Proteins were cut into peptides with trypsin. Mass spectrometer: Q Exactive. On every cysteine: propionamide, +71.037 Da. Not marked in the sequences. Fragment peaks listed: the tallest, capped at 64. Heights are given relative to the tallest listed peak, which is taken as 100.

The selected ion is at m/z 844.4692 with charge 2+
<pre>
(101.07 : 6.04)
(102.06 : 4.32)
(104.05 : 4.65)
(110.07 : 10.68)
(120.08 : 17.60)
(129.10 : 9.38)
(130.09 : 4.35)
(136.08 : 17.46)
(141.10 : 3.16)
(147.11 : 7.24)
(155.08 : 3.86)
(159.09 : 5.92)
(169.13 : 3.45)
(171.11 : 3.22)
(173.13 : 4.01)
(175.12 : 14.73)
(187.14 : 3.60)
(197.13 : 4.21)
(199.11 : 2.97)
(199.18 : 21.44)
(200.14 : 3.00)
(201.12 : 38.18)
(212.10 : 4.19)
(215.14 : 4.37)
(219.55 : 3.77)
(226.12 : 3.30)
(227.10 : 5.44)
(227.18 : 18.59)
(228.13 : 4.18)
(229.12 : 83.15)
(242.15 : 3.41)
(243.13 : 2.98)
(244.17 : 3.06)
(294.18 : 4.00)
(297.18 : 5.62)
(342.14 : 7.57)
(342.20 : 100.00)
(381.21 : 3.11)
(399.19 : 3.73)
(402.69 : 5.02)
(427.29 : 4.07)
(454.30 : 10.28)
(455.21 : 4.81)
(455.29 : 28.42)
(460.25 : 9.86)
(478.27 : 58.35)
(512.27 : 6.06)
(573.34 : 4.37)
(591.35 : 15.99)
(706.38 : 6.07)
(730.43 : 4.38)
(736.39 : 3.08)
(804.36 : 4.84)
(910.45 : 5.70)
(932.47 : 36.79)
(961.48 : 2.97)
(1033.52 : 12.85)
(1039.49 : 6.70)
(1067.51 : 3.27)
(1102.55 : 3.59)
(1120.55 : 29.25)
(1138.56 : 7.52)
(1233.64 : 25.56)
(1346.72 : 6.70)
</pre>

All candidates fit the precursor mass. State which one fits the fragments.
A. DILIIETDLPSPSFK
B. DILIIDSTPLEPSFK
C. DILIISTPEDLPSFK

C; DILIISTPEDLPSFK.

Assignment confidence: fairly high, 90%
Fragment matches:
342.20,b3
229.12,b2
478.27,y4
201.12,a2
932.47,y8
1120.55,y10
455.29,b4
1233.64,y11
199.18,internal IL-CO
227.18,internal IL
120.08,Imm-F
591.35,y5
1033.52,y9
460.25,y4-H2O
129.10,y1-H2O
147.11,y1
1346.72,y12
706.38,y6
227.10,internal PE
455.21,internal PEDL
573.34,y5-H2O
130.09,y1-NH3
102.06,Imm-E
427.29,a4
294.18,y2
1102.55,y10-H2O
171.11,internal TP-CO
381.21,y3
199.11,internal TP